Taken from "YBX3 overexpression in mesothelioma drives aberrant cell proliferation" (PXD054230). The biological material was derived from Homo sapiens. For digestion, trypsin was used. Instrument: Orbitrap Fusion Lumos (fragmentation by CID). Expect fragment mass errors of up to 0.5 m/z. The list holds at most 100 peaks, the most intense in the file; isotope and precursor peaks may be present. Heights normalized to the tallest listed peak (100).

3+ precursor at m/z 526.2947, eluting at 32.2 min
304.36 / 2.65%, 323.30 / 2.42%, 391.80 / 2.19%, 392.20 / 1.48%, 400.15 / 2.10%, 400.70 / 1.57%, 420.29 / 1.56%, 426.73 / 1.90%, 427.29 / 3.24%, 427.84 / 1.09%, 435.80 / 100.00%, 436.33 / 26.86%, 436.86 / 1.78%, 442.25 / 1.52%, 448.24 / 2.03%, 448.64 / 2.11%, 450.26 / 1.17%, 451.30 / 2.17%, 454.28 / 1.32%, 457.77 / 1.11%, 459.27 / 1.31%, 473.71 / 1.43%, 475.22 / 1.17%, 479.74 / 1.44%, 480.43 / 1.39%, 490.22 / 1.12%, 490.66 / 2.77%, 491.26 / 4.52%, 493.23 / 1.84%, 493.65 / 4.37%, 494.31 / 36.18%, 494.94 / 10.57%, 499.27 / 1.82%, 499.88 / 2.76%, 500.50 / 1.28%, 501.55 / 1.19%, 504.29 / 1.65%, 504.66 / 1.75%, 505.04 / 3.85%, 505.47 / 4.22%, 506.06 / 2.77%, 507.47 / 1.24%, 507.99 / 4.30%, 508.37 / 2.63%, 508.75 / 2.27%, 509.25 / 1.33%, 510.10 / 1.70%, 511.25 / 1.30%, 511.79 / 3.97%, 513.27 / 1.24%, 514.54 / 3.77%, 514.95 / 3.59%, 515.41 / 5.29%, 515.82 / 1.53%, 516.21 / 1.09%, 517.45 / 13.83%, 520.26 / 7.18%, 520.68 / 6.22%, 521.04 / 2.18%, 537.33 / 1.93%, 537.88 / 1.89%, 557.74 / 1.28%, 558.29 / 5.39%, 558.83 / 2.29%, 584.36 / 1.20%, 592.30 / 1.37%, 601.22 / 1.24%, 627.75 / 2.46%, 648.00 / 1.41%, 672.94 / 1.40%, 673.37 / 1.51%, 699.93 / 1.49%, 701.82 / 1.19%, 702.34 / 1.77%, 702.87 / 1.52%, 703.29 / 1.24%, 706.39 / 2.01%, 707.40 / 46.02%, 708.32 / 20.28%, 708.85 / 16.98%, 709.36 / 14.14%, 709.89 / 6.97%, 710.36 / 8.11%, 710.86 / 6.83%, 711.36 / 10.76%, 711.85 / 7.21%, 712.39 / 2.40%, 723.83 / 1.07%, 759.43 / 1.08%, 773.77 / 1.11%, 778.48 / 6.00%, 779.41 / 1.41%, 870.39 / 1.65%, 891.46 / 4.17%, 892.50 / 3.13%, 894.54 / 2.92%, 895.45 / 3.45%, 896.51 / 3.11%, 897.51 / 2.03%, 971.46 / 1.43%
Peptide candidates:
1. (tmtpro)-STVDAPTAAGR(me)GR (85%)
Error: -2.0 ppm; Intensity explained: 33%; Bond coverage: 2 of 12; Species: Homo sapiens; Observed mass: 1575.862 Da; Residues the ladder does not order: S1-D4, P6-R13
Assignments:
435.80  y(9)++
707.40  b(4)+
708.32  b(4)+ 13C
778.48  b(5)+
779.41  b(5)+ 13C